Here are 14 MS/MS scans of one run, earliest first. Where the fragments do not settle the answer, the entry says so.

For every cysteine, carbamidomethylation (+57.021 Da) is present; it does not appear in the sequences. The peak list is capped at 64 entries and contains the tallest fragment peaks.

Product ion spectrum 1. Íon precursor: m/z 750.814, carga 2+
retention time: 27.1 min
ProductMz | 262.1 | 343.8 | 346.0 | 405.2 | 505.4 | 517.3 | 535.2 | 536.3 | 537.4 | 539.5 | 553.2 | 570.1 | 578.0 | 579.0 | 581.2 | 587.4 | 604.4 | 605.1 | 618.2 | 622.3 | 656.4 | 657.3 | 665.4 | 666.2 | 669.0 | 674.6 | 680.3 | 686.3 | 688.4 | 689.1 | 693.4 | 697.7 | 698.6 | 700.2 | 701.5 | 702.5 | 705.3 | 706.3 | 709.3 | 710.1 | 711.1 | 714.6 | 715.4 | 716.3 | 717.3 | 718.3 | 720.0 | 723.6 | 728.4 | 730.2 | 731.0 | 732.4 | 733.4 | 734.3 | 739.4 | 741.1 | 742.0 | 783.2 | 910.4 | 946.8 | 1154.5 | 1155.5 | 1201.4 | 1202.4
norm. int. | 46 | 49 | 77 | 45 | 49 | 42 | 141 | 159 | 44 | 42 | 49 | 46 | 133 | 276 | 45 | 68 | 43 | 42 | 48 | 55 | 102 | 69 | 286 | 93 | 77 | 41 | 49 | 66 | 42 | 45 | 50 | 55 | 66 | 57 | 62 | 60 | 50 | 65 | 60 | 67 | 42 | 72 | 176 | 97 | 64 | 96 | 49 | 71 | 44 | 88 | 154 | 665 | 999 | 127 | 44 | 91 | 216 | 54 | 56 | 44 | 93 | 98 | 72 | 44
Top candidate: AVQCMQCSCVTR at M+1 99%
Elemental formula: C56H98N20O20S4
Annotation: 535.2 (y4); 622.3 (y5); 910.4 (y7); 1201.4 (y9); 665.4 (y10++); 718.3 (b6); 517.3 (y4-H2O); 656.4 (y10-H2O++); 700.2 (b6-H2O); 741.1 (precursor-H2O++); 1202.4 (y9 iso1)

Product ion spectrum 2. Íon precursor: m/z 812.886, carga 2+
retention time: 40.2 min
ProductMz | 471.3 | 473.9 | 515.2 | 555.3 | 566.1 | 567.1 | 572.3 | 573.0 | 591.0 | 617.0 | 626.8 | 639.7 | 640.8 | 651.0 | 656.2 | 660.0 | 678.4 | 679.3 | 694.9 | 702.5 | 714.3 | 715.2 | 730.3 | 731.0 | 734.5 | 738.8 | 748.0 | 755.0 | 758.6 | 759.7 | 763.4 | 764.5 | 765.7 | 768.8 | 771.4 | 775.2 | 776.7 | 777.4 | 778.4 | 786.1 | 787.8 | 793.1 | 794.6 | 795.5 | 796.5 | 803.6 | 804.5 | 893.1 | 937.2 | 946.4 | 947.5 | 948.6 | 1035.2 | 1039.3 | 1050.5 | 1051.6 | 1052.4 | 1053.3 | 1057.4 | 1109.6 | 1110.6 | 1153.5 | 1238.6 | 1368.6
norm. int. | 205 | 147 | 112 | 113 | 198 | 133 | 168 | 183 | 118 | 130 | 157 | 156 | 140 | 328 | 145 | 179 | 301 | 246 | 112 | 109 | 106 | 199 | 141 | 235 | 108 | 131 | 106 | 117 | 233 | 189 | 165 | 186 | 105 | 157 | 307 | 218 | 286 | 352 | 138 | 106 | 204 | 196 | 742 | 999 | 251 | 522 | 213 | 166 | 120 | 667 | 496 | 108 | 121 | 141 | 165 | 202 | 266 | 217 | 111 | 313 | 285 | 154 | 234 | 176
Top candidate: NAAEEYPYNTPINK at M+1 99%
Elemental formula: C72H106N18O25
Annotation: 471.3 (y4); 572.3 (y5); 946.4 (y8); 473.9 (y8++); 1109.6 (y9); 1238.6 (y10); 515.2 (b5); 678.4 (b6); 1052.4 (b9); 1153.5 (b10); 555.3 (y5-NH3 or y9++); 803.6 (precursor-H2O++); 947.5 (y8 iso1); 1053.3 (b9 iso1)

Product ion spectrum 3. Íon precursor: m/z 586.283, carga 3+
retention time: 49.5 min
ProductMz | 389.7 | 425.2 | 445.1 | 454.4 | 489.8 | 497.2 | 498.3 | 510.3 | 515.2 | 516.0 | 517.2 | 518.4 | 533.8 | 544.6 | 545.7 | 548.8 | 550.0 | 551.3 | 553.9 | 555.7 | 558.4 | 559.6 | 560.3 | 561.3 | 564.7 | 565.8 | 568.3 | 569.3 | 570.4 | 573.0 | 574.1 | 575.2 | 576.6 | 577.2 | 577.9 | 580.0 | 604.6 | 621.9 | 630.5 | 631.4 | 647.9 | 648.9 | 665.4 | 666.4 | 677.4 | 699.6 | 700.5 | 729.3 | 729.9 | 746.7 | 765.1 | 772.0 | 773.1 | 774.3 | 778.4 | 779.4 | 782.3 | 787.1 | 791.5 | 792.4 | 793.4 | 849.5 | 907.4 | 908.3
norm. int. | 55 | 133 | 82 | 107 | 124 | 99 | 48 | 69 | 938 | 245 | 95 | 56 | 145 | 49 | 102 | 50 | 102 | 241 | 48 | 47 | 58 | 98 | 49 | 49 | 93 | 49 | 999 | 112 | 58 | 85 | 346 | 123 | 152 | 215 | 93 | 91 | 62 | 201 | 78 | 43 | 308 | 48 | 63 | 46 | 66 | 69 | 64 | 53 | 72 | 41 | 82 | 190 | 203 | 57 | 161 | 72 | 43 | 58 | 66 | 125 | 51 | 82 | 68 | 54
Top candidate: VPSNVPALADDCDNLR at M+1 90%
Elemental formula: C72H118N22O27S
Annotation: 677.4 (y5); 792.4 (y6); 907.4 (y7); 454.4 (y7++); 489.8 (y8++); 497.2 (b5); 665.4 (b7); 778.4 (b8); 849.5 (b9); 425.2 (b9++); 577.2 (b6-NH3); 580.0 (precursor-H2O+++); 779.4 (b8 iso1); 793.4 (y6 iso1)

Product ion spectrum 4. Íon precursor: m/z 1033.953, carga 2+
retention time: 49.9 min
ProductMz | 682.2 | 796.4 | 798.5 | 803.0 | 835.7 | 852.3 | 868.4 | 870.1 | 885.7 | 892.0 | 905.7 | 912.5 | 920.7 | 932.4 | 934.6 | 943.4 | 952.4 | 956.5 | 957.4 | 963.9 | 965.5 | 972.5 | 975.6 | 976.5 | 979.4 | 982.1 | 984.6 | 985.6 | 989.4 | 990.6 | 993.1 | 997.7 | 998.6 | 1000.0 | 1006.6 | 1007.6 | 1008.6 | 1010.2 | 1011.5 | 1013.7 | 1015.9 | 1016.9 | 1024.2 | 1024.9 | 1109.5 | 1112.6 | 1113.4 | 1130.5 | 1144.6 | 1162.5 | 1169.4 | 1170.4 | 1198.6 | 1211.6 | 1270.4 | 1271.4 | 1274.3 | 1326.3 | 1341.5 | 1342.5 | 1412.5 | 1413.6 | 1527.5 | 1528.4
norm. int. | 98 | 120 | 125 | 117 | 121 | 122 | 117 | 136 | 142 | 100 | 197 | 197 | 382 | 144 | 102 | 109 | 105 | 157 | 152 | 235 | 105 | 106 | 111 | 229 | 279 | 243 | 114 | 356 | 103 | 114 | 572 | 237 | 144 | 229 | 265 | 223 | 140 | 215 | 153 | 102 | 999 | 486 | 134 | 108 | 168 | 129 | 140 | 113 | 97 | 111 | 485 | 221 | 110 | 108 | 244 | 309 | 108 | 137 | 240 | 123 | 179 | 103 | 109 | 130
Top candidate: LLALQDAATGDEDDCTSDR at M+1 99%
Elemental formula: C81H132N24O37S
Annotation: 868.4 (y7); 1169.4 (y10); 1270.4 (y11); 1341.5 (y12); 1412.5 (y13); 1527.5 (y14); 920.7 (y17++); 796.4 (b8); 1198.6 (b12); 979.4 (y8-H2O); 1170.4 (y10 iso1); 1342.5 (y12 iso1); 1413.6 (y13 iso1)

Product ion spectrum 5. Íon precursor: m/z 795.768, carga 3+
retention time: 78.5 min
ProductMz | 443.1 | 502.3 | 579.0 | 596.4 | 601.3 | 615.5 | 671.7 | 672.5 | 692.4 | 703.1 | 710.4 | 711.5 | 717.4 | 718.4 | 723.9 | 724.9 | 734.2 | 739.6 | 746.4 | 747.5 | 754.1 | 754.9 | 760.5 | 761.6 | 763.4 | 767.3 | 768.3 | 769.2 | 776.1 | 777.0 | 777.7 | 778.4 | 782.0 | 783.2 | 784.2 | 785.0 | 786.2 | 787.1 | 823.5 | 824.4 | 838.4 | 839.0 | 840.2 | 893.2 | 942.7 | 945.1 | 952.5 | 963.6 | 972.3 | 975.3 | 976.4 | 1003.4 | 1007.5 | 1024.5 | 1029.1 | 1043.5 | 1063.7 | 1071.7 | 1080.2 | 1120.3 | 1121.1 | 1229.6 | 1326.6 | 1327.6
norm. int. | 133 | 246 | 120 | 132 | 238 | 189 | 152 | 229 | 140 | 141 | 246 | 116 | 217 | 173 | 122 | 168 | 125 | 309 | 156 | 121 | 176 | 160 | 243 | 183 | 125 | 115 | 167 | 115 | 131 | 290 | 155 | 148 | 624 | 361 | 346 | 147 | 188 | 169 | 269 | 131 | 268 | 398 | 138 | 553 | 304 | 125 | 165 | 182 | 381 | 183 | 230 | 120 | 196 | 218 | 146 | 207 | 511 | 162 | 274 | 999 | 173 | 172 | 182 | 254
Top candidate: IIDTPGLIEGGYINEQAVEIIK 90%
Elemental formula: C108H177N25O35
Annotation: 502.3 (y4); 601.3 (y5); 672.5 (y6); 1043.5 (y9); 579.0 (y10++); 717.4 (y13++); 782.0 (y14++); 838.4 (y15++); 972.3 (y18++); 1080.2 (y20++); 443.1 (b4); 710.4 (b7); 823.5 (b8); 952.5 (b9); 1229.6 (b12); 615.5 (b12++); 893.2 (b17++); 942.7 (b18++); 1007.5 (b19++); 1063.7 (b20++); 1120.3 (b21++); 711.5 (b7 iso1); 824.4 (b8 iso1)

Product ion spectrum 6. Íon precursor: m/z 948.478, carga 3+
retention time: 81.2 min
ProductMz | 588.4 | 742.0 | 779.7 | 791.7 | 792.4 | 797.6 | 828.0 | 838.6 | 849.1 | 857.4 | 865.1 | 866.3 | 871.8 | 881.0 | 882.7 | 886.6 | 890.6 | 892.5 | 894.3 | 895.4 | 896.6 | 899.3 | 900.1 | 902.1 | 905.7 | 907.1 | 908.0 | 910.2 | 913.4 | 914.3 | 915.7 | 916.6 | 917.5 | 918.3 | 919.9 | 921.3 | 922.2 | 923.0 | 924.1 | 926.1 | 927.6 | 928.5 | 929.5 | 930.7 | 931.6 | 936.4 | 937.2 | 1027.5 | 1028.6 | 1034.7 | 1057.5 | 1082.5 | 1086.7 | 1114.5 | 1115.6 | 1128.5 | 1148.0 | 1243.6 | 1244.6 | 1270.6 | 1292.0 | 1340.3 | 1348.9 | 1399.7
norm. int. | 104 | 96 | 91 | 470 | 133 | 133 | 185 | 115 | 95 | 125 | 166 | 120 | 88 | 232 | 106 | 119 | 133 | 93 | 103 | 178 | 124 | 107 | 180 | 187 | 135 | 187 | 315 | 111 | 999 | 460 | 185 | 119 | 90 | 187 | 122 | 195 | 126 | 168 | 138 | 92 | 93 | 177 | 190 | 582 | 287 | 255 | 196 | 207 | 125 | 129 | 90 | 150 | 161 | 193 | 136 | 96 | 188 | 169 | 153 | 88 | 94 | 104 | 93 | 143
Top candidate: ELSNLEELQTLETVESNPDLAEQLK at M+1 90%
Elemental formula: C121H200N30O48
Annotation: 588.4 (y5); 913.4 (y8); 1027.5 (y9); 1114.5 (y10); 1243.6 (y11); 928.5 (b8); 1270.6 (b11); 1399.7 (b12); 865.1 (b15++); 895.4 (y8-H2O); 742.0 (b13-H2O++); 791.7 (b14-H2O++); 896.6 (y8-H2O iso1); 914.3 (y8 iso1); 1028.6 (y9 iso1); 1115.6 (y10 iso1); 1244.6 (y11 iso1)

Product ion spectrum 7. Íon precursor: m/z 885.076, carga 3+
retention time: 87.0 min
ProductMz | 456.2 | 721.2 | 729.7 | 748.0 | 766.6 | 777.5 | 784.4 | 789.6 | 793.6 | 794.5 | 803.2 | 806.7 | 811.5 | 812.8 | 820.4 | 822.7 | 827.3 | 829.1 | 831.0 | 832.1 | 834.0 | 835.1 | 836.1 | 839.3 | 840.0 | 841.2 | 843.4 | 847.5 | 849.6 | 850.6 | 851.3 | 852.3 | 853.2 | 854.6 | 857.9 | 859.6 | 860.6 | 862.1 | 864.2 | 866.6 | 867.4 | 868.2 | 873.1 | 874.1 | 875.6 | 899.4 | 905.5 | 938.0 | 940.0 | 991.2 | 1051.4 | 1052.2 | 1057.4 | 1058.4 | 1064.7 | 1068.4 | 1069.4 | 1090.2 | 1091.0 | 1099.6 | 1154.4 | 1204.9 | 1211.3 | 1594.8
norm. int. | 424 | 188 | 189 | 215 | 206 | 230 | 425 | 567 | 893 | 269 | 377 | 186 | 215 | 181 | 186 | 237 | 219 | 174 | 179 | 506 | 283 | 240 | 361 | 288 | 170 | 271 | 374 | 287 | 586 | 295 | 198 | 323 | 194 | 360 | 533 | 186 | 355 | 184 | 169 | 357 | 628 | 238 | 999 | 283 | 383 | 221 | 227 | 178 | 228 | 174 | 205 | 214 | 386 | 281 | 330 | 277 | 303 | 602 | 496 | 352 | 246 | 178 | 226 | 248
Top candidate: VNLEPDGVFSFFATAGTDGNSYESK at M+1 85% / another sequence or form 15%
Elemental formula: C118H170N28O42
Annotation: 784.4 (y7); 899.4 (y8); 1057.4 (y10); 1594.8 (y15); 841.2 (y16++); 456.2 (b4); 827.3 (b16++)

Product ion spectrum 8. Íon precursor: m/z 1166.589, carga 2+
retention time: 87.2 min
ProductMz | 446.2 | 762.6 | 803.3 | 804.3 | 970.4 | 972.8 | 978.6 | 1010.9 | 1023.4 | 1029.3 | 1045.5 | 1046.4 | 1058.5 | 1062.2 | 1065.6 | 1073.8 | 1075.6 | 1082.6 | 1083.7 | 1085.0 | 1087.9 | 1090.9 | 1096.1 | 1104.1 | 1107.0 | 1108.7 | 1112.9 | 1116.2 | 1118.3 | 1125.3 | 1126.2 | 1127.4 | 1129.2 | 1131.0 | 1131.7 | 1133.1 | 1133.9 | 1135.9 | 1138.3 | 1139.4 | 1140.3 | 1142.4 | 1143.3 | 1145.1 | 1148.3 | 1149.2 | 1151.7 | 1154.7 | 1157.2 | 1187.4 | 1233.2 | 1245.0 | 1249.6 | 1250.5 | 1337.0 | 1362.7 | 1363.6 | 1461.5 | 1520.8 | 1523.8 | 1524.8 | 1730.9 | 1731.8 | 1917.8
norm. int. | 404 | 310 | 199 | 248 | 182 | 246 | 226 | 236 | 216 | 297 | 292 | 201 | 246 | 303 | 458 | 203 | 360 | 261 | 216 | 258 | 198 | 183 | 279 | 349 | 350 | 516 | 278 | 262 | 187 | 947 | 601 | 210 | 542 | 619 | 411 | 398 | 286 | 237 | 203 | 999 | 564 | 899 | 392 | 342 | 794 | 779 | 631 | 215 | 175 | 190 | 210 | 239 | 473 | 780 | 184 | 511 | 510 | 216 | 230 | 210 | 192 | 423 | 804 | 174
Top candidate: TAELDAPLSALGFEIEEVSPSR at M+1 90%
Elemental formula: C102H163N25O37
Annotation: 446.2 (y4); 803.3 (y7); 1045.5 (y9); 1249.6 (y11); 1362.7 (y12); 1520.8 (y14); 1730.9 (y16); 1082.6 (b11); 1157.2 (precursor-H2O++); 1046.4 (y9 iso1); 1083.7 (b11 iso1); 1363.6 (y12 iso1)

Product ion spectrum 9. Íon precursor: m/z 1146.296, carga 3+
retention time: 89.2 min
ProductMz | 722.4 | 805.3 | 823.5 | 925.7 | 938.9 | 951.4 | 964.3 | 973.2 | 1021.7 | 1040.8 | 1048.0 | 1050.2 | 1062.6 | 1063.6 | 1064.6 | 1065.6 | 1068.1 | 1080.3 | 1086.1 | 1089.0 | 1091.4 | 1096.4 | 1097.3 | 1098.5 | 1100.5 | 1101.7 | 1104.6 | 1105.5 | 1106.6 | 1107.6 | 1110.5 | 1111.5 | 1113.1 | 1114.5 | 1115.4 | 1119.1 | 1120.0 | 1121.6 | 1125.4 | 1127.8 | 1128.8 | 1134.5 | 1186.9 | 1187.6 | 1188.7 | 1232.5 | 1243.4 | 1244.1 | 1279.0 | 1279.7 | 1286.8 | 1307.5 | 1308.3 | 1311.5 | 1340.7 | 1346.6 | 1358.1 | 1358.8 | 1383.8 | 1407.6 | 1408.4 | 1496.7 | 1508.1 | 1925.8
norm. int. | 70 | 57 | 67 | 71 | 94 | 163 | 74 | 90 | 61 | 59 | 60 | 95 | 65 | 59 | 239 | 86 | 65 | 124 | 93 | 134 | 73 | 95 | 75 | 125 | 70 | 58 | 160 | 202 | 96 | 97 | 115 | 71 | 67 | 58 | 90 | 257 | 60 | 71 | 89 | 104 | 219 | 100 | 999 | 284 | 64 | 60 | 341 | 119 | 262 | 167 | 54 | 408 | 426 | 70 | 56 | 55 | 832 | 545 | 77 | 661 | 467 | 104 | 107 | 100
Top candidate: FFQSLVTGAIPVVVGAPNIQEFSPGEGAILHIK at M+1 85% / another sequence or form 15%
Elemental formula: C161H251N39O44
Annotation: 1121.6 (y11); 925.7 (y17++); 1089.0 (y21++); 1186.9 (y23++); 1243.4 (y24++); 1307.5 (y26++); 1358.1 (y27++); 938.9 (y28+++); 1048.0 (y31+++); 722.4 (b6); 823.5 (b7); 951.4 (b9); 1064.6 (b10); 1104.6 (y11-NH3); 805.3 (b7-H2O); 1279.0 (y25++ or b25++); 1407.6 (y28++ or b28++); 1065.6 (b10 iso1)

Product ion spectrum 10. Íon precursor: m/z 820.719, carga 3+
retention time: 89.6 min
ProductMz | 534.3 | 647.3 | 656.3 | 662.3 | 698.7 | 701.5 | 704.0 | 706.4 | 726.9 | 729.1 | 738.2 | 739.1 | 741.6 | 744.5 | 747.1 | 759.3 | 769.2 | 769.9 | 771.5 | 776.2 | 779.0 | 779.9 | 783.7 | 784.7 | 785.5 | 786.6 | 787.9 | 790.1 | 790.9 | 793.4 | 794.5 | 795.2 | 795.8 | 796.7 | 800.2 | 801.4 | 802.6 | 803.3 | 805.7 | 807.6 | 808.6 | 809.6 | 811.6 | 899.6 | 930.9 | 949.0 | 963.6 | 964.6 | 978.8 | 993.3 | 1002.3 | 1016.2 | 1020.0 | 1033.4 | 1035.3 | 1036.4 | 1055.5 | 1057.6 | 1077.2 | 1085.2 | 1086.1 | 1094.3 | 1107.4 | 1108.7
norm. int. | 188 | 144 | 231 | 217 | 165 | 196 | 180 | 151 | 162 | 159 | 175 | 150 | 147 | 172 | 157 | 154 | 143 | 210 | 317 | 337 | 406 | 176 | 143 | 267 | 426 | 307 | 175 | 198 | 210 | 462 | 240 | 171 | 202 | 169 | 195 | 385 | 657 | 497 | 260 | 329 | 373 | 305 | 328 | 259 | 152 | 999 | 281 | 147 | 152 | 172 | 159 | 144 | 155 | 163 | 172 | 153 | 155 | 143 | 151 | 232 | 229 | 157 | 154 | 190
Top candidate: KEAALVEFFMDDCLQQLMDR at M+1 99%
Elemental formula: C106H167N27O34S3
Annotation: 534.3 (y4); 662.3 (y5); 647.3 (y10++); 779.0 (b13++); 899.6 (b15++); 963.6 (b16++); 1020.0 (b17++)

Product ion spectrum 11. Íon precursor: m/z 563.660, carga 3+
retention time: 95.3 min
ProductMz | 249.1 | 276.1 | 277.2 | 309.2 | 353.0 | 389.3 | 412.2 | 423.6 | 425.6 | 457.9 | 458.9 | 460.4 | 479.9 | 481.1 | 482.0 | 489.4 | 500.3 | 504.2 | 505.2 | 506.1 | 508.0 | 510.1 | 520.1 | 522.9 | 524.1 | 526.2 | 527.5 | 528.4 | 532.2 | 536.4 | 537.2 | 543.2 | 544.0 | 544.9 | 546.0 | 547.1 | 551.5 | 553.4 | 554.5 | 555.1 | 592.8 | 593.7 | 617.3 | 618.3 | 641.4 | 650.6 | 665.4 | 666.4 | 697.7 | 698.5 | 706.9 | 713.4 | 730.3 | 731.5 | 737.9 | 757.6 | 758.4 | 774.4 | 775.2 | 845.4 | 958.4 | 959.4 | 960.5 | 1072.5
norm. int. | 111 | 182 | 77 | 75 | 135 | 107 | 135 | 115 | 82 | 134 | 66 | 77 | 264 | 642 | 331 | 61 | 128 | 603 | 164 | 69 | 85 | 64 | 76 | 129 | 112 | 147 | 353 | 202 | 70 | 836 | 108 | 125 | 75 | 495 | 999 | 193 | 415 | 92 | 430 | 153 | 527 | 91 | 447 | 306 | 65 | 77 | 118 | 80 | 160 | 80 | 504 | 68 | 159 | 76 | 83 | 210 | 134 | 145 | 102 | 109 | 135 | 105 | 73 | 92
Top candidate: YLTEPAVALILDLTR at M+1 99%
Elemental formula: C78H130N18O23
Annotation: 276.1 (y2); 389.3 (y3); 504.2 (y4); 617.3 (y5); 309.2 (y5++); 730.3 (y6); 457.9 (y8++); 543.2 (y10++); 774.4 (b7); 845.4 (b8); 958.4 (b9); 479.9 (b9++); 536.4 (b10++); 592.8 (b11++); 757.6 (b14++); 713.4 (y6-NH3); 527.5 (b10-H2O++); 641.4 (b12-H2O++); 249.1 (a2); 706.9 (b13++ or y13++); 505.2 (y4 iso1); 731.5 (y6 iso1); 959.4 (b9 iso1)

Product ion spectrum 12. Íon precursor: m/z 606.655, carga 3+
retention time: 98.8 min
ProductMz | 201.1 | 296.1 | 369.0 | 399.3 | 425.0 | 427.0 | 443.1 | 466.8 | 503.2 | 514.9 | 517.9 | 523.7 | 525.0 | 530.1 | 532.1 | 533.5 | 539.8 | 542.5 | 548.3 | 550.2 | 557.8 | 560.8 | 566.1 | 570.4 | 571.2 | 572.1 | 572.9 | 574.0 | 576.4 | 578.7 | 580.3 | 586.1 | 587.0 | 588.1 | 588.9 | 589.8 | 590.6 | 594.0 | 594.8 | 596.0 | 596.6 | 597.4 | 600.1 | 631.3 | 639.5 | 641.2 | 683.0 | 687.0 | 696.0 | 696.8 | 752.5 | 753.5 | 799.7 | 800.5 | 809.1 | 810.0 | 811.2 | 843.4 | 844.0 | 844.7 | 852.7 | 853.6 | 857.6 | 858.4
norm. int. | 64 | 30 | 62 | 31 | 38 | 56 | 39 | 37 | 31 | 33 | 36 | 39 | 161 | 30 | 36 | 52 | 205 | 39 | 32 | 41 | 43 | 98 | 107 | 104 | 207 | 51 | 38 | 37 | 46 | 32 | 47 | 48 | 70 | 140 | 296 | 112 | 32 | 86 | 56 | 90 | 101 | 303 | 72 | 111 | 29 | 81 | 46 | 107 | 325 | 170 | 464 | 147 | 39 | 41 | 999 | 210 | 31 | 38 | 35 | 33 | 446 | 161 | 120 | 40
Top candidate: ISLIEAADHILTMFDK at M+1 99%
Elemental formula: C82H133N19O25S
Annotation: 641.2 (y5); 596.0 (y10++); 631.3 (y11++); 696.0 (y12++); 752.5 (y13++); 809.1 (y14++); 539.8 (y14+++); 852.7 (y15++); 201.1 (b2); 588.9 (b11++); 639.5 (b12++); 687.0 (y12-H2O++)

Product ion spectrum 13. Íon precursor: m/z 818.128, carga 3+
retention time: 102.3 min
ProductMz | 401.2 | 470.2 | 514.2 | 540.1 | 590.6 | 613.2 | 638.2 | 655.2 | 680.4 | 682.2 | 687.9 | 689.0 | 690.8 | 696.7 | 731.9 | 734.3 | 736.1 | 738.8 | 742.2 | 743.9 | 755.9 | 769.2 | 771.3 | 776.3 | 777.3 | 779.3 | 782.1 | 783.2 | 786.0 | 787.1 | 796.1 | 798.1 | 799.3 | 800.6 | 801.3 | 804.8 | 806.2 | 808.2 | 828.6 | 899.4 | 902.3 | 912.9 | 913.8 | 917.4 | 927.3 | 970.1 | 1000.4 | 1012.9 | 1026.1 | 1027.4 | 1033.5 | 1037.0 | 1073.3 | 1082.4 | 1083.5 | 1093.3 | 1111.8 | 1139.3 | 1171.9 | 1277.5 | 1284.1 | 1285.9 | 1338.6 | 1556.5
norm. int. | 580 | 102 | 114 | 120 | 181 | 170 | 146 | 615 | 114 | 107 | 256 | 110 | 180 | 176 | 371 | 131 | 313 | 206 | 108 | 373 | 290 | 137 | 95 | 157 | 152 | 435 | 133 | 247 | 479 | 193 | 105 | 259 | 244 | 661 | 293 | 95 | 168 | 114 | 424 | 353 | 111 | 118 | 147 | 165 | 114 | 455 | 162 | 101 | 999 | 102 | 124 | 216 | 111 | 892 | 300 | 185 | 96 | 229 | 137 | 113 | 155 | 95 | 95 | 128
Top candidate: GSGQVLLPVEVTSALEDEILIIR at M+1 90%
Elemental formula: C109H187N27O36
Annotation: 401.2 (y3); 1000.4 (y8); 801.3 (y14++); 899.4 (y16++); 655.2 (b7); 1338.6 (b14); 912.9 (b18++); 1026.1 (b20++); 1082.4 (b21++); 1139.3 (b22++); 734.3 (b8-H2O); 782.1 (b16-H2O++); 514.2 (y4 or a6)

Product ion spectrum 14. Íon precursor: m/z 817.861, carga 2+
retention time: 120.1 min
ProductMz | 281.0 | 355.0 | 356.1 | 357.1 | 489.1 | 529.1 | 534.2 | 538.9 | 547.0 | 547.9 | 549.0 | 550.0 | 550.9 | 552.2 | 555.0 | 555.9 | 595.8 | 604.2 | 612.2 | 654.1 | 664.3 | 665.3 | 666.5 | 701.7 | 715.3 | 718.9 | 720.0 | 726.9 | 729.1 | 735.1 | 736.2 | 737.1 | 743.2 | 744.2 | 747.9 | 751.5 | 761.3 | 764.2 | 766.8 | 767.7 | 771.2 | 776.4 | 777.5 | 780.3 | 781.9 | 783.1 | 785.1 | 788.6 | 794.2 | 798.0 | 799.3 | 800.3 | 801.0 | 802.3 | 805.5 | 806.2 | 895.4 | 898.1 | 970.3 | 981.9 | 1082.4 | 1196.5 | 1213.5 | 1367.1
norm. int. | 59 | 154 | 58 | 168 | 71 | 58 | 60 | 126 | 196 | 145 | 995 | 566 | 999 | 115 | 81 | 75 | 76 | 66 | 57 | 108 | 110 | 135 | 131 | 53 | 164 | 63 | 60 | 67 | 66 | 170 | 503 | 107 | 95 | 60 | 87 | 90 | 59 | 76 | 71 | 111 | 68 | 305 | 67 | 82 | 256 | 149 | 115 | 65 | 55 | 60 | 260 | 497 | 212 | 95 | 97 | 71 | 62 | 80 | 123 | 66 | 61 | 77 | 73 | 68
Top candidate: DYEDMMLALLGAEY at M+1 50% / another sequence or form 50%
Annotation: 552.2 (y5); 665.3 (y6); 736.2 (y7); 654.1 (b5); 785.1 (b6); 898.1 (b7); 1082.4 (b9); 534.2 (y5-H2O); 737.1 (y7 iso1)

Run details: The digesting enzyme was trypsin. Fragmented by CID. Low-resolution MS/MS; allow 0.5 m/z on fragment masses.